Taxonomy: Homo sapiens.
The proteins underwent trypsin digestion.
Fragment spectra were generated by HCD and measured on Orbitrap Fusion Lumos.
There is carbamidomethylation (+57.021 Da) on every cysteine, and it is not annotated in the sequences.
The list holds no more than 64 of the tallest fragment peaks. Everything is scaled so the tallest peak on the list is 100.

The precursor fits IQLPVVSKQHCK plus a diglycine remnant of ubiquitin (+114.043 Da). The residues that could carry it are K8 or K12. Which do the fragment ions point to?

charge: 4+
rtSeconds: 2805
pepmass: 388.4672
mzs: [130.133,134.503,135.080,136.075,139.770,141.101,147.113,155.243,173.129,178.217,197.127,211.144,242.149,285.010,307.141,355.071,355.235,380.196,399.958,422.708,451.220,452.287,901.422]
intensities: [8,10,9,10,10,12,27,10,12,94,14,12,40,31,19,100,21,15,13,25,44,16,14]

The site of modification is K8; the peptide is IQLPVVSK[+114.0429]QHCK. y(1) at 147.113 and y(2) at 307.141 will fit K8 but will not fit K12.

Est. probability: 0.99
Marked peaks: 451.22 (y(6)^2) | 242.15 (b(2)) | 147.11 (y(1)) | 355.24 (b(3)) | 307.14 (y(2)) | 452.29 (b(4)) | 901.42 (y(6))